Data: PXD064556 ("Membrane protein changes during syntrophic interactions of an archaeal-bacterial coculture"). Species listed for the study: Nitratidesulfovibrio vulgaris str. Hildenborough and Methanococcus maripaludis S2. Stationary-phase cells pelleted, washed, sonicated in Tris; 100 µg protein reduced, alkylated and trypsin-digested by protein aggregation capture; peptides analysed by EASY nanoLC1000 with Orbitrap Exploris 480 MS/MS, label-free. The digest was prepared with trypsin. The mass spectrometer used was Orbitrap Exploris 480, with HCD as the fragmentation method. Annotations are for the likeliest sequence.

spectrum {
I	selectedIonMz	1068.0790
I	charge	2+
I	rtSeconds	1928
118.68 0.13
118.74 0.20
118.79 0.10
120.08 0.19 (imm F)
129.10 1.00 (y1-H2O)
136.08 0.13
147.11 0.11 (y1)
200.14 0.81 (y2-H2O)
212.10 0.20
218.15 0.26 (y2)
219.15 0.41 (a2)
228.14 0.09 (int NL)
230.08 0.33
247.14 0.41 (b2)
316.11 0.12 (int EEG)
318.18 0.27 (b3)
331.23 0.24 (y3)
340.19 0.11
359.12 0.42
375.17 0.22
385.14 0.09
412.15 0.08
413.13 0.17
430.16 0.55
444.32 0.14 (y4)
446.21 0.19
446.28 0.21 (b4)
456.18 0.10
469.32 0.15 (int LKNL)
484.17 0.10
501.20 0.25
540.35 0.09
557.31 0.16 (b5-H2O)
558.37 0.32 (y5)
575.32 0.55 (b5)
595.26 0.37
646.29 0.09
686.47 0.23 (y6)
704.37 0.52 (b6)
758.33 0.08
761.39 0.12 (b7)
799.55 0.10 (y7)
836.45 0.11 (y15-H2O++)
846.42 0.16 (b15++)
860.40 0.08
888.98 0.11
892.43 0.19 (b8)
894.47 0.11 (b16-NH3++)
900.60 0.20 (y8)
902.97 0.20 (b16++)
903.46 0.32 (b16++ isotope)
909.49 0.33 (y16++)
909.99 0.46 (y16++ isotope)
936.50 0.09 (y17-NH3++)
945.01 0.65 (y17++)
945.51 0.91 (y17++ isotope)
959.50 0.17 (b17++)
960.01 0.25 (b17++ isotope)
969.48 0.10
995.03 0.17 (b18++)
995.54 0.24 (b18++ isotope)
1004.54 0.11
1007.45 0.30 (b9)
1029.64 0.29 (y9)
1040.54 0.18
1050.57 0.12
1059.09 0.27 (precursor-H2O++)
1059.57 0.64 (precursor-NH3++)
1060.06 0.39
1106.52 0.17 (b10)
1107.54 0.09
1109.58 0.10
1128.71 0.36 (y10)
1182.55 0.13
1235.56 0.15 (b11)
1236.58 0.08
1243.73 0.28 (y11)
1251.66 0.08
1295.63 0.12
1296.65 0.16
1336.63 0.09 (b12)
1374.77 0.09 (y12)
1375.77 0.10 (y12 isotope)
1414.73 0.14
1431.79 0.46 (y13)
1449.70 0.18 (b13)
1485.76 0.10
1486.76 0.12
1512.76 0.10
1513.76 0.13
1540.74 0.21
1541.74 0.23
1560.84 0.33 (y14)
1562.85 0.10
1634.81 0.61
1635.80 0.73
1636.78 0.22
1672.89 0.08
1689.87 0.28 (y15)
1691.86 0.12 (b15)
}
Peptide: FVAKEEGMDVETLKNLIAK [99%]
Modified residues: none | Formula: C95H159N23O30S | Matched intensity: 64% | Backbone bonds with an ion: 17 of 18 | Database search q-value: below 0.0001 | Protein's organism: Methanococcus maripaludis